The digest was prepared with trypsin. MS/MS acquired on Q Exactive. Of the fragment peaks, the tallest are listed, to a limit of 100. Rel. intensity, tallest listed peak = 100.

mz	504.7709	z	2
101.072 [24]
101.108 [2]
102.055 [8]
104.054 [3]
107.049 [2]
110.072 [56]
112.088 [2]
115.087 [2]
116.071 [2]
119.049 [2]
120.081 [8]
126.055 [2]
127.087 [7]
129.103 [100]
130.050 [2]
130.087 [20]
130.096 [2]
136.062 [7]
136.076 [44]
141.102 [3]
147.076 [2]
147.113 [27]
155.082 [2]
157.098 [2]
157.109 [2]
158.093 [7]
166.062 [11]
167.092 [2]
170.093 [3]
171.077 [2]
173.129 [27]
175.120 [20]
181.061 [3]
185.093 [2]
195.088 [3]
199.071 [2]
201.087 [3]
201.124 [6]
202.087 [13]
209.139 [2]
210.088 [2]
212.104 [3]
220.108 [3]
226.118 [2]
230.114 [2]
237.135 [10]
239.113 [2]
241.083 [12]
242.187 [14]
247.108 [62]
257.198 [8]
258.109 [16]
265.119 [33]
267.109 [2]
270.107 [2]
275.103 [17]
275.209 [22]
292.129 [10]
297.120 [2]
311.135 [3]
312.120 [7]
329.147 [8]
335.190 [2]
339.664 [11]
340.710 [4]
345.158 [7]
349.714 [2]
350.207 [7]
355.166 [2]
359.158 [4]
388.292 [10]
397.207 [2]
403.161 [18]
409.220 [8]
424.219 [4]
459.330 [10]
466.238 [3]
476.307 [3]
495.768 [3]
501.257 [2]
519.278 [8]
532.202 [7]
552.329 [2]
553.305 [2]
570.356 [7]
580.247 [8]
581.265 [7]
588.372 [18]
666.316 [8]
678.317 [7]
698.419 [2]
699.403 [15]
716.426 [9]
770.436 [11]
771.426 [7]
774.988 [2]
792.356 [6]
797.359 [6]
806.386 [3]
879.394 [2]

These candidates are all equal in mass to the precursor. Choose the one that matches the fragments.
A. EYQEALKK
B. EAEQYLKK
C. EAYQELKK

A; EYQEALKK.

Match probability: 99%
Annotation: imm(Q) 101.072 | imm(K) 101.108 | a1+ 102.055 | y1-H2O+ 129.103 | y1-NH3+ 130.087 | imm(Y) 136.076 | y1+ 147.113 | y2-H2O+ 257.198 | a2+ 265.119 | b2-H2O+ 275.103 | y2+ 275.209 | internal-QEA-H2O 311.135 | internal-QEA 329.147 | y6-H2O++ 349.714 | y6-NH3++ 350.207 | y3+ 388.292 | b3-H2O+ 403.161 | y4+ 459.330 | prec-H2O++ 495.768 | b4-H2O+ 532.202 | y5-H2O+ 570.356 | y5+ 588.372 | y6-H2O+ 698.419 | y6-NH3+ 699.403 | y6+ 716.426